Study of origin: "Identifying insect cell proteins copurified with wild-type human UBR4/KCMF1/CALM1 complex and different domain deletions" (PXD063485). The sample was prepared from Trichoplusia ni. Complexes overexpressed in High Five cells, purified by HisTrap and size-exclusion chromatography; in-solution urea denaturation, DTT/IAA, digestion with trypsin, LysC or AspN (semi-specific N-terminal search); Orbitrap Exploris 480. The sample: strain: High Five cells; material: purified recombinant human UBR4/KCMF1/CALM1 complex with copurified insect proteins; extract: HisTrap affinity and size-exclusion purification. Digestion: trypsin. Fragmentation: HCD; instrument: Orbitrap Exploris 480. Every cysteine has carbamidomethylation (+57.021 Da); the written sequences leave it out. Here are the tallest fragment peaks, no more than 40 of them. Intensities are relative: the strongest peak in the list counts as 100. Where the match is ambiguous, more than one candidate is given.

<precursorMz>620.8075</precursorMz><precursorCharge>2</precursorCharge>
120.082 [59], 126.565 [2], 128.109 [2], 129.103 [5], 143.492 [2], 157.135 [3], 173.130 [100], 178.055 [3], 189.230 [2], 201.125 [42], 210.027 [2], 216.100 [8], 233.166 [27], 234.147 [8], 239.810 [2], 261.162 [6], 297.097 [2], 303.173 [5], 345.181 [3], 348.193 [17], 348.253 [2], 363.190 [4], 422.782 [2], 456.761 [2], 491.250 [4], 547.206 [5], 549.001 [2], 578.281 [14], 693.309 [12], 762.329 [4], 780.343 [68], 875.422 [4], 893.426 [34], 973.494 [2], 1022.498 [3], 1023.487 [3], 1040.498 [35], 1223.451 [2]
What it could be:
1. SIFLSDSQESK	0.99
Modified residues: none
Elemental formula: C53H85N13O21
Calculated mass: 1239.5983 Da
Intensity explained: 90%
Bonds covered: 8 of 10
Taxon: Trichoplusia ni
Precursor neutral mass: 1239.600 Da
Stretches of unproven order: S1-I2, S10-K11
Identified fragments:
- 173.130: a2
- 780.343: y7
- 120.082: imm F
- 201.125: b2
- 1040.498: y9
- 893.426: y8
- 233.166: IF-CO internal
- 348.193: b3
- 578.281: y5
- 693.309: y6
- 234.147: y2
- 216.100: SQ internal
- 261.162: IF internal
- 129.103: y1-H2O
- 363.190: y3
- 491.250: y4
- 762.329: y7-H2O
- 875.422: y8-H2O
- 345.181: y3-H2O